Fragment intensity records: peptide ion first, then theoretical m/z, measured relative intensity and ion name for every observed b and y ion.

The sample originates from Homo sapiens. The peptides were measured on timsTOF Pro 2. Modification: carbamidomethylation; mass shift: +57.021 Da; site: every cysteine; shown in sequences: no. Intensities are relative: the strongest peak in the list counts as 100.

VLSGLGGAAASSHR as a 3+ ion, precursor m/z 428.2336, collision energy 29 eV
399.210  42 y3
407.202  41 y9²⁺
486.242  26 y4
492.254  51 y11²⁺
527.319  26 b6
557.279  56 y5
584.340  58 b7
628.316  35 y6
655.377  22 b8
699.353  57 y7
726.414  26 b9
756.375  100 y8
813.396  76 y9
983.502  9 y11
1070.534  20 y12

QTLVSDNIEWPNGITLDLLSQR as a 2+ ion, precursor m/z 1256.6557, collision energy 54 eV
390.210  100 y3
442.266  76 b4
616.378  49 y5
731.405  47 y6
871.452  75 b8
1000.495  11 b9
1186.574  40 b10
1326.738  72 y12
1641.859  54 y14

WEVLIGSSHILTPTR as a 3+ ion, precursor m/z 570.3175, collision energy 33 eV
316.129  34 b2
373.219  100 y3
415.198  26 b3
419.251  40 y7²⁺
462.767  31 y8²⁺
474.267  48 y4
528.282  14 b4
534.793  27 y10²⁺
587.351  56 y5
591.336  42 y11²⁺
647.878  31 y12²⁺
697.412  46 y13²⁺
698.387  37 b6
700.435  32 y6
761.933  26 y14²⁺
837.494  30 y7
924.526  22 y8
1011.558  16 y9
1068.580  21 y10
1181.664  16 y11
1294.748  13 y12

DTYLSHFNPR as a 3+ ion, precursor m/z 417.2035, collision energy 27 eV
272.172  41 y2
335.675  47 y5²⁺
379.191  43 y6²⁺
386.215  32 y3
435.733  75 y7²⁺
517.264  26 y8²⁺
533.283  100 y4
567.788  29 y9²⁺
670.342  15 y5
757.374  60 y6
870.458  18 y7

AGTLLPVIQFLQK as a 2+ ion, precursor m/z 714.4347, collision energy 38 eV
275.171  10 y2
343.198  34 b4
388.255  10 y3
456.282  17 b5
535.324  15 y4
553.334  12 b6
663.382  11 y5
765.487  17 b8
776.466  23 y6
875.535  15 y7
893.545  6 b9
972.588  100 y8
1085.672  12 y9
1198.756  6 y10
1299.803  4 y11

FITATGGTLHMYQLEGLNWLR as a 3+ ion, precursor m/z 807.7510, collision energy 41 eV
261.160  38 b2
362.207  34 b3
433.245  30 b4
474.282  24 y3
500.267  44 b10²⁺
534.292  33 b5
565.787  39 b11²⁺
588.325  38 y4
591.314  23 b6
646.343  26 y10²⁺
647.318  28 b12²⁺
648.335  23 b7
701.409  31 y5
711.348  56 b13²⁺
758.431  37 y6
780.393  37 y12²⁺
836.935  23 y13²⁺
887.459  38 y14²⁺
887.473  20 y7
915.970  43 y15²⁺
944.480  45 y16²⁺
995.004  57 y17²⁺
1000.557  20 y8
1030.523  30 y18²⁺
1081.047  100 y19²⁺
1128.616  24 y9
1130.566  15 b11
1137.589  29 y20²⁺
1291.679  22 y10
1422.720  25 y11

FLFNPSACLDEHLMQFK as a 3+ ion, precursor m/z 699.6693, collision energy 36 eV
261.160  66 b2
294.181  28 y2
402.215  94 y6²⁺
408.228  38 b3
422.240  55 y3
466.737  17 y7²⁺
553.280  51 y4
619.324  66 b5
666.364  50 y5
696.326  50 y11²⁺
739.842  63 y12²⁺
788.368  65 y13²⁺
803.423  44 y6
838.384  57 b14²⁺
845.390  59 y14²⁺
918.924  100 y15²⁺
932.466  29 y7
1047.493  48 y8
1050.508  61 b9
1160.577  35 y9
1478.677  49 y12